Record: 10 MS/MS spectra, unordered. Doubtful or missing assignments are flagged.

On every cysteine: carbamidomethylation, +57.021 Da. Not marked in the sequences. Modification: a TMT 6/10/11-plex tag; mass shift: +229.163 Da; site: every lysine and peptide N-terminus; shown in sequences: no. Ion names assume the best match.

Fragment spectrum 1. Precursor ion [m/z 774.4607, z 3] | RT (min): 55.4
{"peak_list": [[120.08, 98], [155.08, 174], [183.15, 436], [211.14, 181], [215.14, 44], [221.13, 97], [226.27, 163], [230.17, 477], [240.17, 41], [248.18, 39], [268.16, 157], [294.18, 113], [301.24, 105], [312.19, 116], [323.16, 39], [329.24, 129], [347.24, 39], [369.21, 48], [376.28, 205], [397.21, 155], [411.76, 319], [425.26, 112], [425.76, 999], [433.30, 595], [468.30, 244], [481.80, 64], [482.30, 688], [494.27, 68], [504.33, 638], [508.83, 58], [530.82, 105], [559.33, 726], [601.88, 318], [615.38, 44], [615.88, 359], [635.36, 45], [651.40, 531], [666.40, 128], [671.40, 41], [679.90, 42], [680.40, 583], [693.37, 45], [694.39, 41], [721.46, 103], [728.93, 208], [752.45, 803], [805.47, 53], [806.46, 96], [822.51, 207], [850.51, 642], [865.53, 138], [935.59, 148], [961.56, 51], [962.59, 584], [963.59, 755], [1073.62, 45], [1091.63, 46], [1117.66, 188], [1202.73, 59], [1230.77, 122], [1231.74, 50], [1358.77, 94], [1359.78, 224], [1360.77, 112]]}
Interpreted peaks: nothing assigned
Match: unassigned
Precursor neutral mass: 2320.360 Da

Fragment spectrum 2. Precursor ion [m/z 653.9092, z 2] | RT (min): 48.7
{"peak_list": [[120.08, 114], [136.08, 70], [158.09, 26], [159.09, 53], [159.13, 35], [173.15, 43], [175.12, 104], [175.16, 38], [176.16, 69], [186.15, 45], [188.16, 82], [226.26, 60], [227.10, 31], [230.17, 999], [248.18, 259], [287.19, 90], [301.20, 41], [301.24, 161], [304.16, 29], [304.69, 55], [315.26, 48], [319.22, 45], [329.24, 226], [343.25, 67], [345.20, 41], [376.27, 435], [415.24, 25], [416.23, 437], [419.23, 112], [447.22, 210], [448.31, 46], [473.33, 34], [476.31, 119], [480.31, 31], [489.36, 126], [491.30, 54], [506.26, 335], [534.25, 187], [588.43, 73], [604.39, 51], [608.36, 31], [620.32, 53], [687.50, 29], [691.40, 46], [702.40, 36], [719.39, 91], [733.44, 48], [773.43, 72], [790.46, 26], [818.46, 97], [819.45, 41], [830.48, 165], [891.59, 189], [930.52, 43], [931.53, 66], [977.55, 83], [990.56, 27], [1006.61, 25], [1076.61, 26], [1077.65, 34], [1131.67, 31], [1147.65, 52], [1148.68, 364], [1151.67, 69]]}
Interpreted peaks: y1 +K (376.27); y2 +L (489.36); y3 +V (588.43); b1 +D (345.20); b4 +QVF (719.39); b5 +V (818.46); a4 (691.40); a5 (790.46); imm. F (120.08); cleaved tag (230.17)
Match: DQVFVLK
Reliability: unlikely
Other contenders: VFNIDLK, unlikely
Precursor neutral mass: 1305.804 Da

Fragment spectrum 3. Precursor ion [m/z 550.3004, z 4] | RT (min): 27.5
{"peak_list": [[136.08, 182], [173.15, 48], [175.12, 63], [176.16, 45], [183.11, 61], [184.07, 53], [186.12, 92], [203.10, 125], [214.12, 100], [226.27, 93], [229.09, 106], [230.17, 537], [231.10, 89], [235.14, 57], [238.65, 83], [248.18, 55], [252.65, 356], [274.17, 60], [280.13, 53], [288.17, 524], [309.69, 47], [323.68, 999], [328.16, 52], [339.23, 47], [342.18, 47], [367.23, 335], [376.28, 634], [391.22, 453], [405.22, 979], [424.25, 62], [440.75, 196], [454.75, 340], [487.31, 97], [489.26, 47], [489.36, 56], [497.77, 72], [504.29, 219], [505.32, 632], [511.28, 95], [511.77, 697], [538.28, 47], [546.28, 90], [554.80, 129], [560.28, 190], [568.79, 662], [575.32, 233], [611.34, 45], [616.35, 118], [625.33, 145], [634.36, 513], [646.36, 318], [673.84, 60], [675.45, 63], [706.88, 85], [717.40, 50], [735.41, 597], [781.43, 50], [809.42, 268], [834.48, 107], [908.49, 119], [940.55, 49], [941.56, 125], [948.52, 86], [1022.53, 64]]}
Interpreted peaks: nothing assigned
Match: none found
Precursor neutral mass: 2197.172 Da

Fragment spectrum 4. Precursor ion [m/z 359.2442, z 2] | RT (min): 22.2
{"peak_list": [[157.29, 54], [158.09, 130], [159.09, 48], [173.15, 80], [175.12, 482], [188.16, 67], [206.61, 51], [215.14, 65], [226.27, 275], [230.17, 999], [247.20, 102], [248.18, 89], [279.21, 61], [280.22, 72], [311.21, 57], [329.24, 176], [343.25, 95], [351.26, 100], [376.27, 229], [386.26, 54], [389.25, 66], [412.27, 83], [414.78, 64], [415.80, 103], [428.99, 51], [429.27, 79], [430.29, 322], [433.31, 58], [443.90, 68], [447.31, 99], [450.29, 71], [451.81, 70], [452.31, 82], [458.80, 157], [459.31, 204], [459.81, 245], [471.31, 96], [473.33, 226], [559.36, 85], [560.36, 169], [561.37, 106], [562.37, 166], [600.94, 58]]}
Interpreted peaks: nothing assigned
Match: unknown
Precursor neutral mass: 716.474 Da

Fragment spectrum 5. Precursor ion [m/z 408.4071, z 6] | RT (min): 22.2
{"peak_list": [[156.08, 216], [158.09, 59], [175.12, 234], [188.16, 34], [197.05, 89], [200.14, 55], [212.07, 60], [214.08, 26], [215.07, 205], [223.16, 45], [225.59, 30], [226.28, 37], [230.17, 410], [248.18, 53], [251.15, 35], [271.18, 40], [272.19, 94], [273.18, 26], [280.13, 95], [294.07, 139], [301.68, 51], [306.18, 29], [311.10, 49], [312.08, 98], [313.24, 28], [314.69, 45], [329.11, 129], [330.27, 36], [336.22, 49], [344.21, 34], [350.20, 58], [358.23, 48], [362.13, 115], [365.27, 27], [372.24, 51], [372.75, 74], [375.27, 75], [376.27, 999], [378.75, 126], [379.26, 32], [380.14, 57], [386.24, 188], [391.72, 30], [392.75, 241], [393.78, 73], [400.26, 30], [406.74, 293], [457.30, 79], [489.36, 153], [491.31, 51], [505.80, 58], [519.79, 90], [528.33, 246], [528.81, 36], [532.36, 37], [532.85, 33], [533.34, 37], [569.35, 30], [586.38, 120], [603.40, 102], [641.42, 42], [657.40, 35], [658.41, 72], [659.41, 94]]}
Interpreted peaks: nothing assigned
Match: unknown
Precursor neutral mass: 2444.399 Da

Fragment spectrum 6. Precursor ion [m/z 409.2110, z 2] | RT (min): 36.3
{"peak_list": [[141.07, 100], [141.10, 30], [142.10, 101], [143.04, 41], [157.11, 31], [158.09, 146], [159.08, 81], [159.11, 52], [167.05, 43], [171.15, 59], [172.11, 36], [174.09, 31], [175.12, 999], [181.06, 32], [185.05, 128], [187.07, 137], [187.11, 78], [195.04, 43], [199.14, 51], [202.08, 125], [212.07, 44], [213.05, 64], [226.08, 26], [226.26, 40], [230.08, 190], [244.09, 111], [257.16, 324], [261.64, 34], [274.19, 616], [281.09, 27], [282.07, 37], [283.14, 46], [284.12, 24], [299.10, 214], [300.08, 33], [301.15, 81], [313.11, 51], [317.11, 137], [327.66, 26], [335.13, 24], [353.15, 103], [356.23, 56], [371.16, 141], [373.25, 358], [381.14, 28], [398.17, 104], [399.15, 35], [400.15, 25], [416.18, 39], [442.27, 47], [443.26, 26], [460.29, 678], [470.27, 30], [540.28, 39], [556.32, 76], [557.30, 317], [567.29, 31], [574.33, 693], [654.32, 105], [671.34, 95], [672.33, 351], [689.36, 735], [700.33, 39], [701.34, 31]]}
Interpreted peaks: nothing assigned
Match: no confident match
Precursor neutral mass: 816.407 Da

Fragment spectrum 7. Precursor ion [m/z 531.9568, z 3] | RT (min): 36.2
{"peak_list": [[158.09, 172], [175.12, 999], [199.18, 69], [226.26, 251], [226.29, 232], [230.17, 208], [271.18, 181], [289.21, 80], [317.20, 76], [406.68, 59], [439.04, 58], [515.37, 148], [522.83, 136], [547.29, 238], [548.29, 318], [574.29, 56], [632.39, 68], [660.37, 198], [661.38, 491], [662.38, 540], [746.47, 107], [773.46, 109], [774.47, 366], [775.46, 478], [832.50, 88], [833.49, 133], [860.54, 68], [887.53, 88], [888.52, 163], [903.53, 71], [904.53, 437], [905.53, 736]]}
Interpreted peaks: nothing assigned
Match: unidentified
Precursor neutral mass: 1592.849 Da

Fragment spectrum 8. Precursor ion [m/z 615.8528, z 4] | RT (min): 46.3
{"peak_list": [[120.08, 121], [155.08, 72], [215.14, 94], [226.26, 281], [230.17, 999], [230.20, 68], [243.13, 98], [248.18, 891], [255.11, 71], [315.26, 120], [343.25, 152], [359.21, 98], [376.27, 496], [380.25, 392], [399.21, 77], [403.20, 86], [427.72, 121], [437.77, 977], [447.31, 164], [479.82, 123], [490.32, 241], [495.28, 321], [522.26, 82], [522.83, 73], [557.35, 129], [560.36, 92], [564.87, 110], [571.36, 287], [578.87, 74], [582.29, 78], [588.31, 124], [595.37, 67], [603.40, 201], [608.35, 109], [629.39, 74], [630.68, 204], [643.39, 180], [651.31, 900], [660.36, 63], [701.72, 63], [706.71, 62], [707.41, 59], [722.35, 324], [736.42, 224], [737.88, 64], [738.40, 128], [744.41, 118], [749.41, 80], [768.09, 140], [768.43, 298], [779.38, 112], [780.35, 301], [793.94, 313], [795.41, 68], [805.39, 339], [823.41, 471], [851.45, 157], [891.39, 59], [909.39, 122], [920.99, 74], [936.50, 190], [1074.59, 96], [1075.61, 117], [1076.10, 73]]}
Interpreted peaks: nothing assigned
Match: no reliable match
Precursor neutral mass: 2459.382 Da

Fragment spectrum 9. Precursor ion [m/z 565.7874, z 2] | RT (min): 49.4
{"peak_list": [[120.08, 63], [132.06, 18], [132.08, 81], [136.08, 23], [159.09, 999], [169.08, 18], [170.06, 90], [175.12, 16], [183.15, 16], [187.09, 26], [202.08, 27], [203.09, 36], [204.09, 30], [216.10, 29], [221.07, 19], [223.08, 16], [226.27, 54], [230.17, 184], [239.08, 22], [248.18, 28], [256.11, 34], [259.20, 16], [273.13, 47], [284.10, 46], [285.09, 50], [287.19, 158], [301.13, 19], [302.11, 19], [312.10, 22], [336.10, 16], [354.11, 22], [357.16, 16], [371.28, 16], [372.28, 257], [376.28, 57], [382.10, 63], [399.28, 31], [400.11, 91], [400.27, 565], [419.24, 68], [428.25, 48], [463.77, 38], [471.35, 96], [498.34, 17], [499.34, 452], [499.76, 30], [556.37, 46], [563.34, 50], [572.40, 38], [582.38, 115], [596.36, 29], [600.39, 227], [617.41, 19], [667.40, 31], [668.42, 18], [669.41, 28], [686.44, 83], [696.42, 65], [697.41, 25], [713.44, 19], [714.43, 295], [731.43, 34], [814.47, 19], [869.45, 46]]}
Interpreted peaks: nothing assigned
Match: no reliable match
Precursor neutral mass: 1129.560 Da

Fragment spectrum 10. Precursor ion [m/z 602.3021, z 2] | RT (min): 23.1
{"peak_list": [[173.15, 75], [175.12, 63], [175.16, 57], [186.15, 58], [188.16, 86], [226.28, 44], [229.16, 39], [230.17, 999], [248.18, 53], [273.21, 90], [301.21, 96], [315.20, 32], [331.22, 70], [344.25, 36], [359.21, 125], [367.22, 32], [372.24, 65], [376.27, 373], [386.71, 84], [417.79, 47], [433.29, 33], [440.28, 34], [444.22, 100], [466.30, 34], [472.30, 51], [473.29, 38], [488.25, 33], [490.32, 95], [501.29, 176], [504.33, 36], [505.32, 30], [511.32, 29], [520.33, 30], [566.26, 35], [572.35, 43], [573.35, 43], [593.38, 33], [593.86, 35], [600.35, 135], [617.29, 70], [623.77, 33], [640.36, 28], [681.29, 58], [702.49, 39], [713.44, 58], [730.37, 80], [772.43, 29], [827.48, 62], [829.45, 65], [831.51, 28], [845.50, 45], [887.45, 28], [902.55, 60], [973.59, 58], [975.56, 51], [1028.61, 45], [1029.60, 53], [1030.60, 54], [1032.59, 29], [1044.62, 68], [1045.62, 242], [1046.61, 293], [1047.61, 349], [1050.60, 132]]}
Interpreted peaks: nothing assigned
Match: not identified
Precursor neutral mass: 1202.590 Da

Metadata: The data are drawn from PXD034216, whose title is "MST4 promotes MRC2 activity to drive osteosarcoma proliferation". The sample was taken from Homo sapiens. Experimental condition: strain: SaOS-2; material: osteosarcoma cells; tmt mix: MST4 overexpression and empty vector control, three replicates each. The digesting enzyme was trypsin. Spectra were acquired by HCD fragmentation; the instrument was Orbitrap Fusion.